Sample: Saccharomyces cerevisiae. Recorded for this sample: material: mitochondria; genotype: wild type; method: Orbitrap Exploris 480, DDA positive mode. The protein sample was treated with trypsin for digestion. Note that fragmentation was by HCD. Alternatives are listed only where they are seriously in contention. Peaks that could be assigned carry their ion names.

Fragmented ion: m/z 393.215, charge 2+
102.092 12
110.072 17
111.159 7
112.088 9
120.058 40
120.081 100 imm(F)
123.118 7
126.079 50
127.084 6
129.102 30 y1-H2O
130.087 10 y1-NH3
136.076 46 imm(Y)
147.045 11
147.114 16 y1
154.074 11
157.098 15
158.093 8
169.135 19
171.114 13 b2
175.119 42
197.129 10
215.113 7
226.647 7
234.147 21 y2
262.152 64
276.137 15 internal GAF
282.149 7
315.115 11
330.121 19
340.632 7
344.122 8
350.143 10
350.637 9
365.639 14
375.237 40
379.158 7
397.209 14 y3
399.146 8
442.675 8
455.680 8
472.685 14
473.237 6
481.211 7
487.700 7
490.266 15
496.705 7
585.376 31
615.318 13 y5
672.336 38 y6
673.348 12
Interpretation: LGAFYSK (confidence 0.98)
Modifications: none
Calculated mass: 784.4119 Da
Share of listed intensity explained: 35%
Cleavages seen: 5 of 6
Protein match: Mitochondrial division protein 1 (MDV1, P47025)
Organism: Saccharomyces cerevisiae
Stretches of unproven order: A3-F4